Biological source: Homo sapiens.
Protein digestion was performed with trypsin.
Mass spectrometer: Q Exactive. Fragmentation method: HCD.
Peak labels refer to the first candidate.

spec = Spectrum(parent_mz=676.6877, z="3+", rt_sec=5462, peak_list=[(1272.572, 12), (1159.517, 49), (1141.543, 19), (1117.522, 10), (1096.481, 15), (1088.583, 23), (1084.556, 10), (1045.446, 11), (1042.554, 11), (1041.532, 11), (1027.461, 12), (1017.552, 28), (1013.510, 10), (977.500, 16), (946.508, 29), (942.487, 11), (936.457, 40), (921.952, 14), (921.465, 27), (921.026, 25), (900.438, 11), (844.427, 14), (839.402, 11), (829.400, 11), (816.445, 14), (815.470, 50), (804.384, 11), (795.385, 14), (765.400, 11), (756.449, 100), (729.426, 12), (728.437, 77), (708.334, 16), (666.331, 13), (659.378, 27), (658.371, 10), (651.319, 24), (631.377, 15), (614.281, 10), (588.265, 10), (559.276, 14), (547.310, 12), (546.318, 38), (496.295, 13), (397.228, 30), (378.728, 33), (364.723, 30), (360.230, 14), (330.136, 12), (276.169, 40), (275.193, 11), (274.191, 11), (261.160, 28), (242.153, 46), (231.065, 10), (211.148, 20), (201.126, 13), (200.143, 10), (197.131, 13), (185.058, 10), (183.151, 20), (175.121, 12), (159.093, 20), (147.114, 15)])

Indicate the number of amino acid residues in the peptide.
17 residues.

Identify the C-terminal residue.
Lysine, K.

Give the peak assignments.
147.114  y1
159.093  immonium W
231.065  b2
261.160  y2
360.230  y3
378.728  y6++
397.228  int. PIW
496.295  int. PIWV
546.318  y4
659.378  y5
708.334  b6
756.449  y6
795.385  b7
1027.461  b9-H2O
1045.446  b9
1159.517  b10
1272.572  b11

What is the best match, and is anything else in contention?
  DDLNLHSYSNLPIWVNK (confidence 99%)

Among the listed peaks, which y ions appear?
y1, y2, y3, y4, y5 and y6.